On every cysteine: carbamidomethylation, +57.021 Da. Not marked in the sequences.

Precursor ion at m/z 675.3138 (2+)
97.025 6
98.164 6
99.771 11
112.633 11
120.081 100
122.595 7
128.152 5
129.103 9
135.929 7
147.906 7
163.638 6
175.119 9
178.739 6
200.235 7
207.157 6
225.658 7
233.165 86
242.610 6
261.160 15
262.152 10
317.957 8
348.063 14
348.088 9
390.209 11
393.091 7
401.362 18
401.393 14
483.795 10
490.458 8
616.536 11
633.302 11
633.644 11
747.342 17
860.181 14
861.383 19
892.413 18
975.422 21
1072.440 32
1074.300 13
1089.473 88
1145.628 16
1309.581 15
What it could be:
1. FINNNNQDQSR - near certain
Modifications: none
Precursor mass error: +0.8 ppm
Backbone bonds with an ion: 8 of 10
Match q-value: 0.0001
Neutral mass: 1348.613 Da
Order not shown by the fragments: F1-I2, Q7-D8
Interpreted peaks: 120.081 immonium F, 1089.473 y9, 233.165 a2, 1072.440 y9-NH3, 975.422 y8, 861.383 y7, 747.342 y6, 261.160 b2, 633.302 y5, 390.209 y3, 262.152 y2, 175.119 y1

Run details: The sample analysed here came from Schistosoma mansoni. Recorded for this sample: material: esophageal fragment; time: adult, 45 days after mouse infection. Proteolysis: trypsin.